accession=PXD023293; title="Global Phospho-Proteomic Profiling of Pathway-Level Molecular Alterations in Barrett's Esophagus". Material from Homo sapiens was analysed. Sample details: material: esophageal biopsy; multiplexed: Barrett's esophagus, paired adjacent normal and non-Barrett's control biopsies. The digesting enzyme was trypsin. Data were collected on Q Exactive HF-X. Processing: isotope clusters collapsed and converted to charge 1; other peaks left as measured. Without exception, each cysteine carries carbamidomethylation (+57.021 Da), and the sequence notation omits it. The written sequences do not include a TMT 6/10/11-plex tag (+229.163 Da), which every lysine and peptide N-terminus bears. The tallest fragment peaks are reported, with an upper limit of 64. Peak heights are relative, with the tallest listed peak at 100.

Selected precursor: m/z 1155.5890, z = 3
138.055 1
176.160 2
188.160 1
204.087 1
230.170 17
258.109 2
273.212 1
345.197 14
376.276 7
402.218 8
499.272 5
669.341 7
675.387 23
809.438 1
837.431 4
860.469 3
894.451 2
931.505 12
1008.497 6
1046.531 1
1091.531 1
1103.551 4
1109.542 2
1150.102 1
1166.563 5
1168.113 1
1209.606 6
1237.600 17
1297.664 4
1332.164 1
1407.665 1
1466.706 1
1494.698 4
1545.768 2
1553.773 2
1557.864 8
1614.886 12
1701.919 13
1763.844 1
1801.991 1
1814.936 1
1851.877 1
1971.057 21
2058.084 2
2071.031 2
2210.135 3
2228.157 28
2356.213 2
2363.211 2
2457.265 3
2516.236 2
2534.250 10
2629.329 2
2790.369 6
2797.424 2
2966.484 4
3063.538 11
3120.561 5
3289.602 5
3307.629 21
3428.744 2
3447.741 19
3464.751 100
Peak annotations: y1 +K 376.276, y4 +P(+15.99)GE 675.387, y6 +GQ 860.469, y7 +A 931.505, y8 +D 1046.531, y9 +G 1103.551, y11 +PK 1557.864, y12 +G 1614.886, y13 +S 1701.919, y16 +P(+15.99)GV 1971.057, y17 +S 2058.084, y19 +P(+15.99)G 2228.157, y20(2+) +A 1150.102, y21 +G 2356.213, y22 +T 2457.265, y28 2966.484, y29 +P 3063.538, y30 +G 3120.561, b1 +D 345.197, b2 +G 402.218, b3 +P 499.272, b5 +P(+15.99)G 669.341, b7 +PA 837.431, b8 +G 894.451, b9 +N 1008.497, b10 +T 1109.542, b11 +G 1166.563, b12 +A 1237.600, b14 +P(+15.99)G 1407.665, b15 +S 1494.698, b18 +P(+15.99)GV 1763.844, b24 2534.250, b27 +AGQ 2790.369, y19-H2O 2210.135, b10-H2O 1091.531, b24-H2O 2516.236, a7 809.438, a12 1209.606, a15 1466.706, precursor 3464.751, internal P(+15.99)GS 258.109, tag ion 230.170
ID: DGPP(+15.99)GPAGNTGAP(+15.99)GSP(+15.99)GVSGPKGDAGQP(+15.99)GEK
Posterior probability: 0.75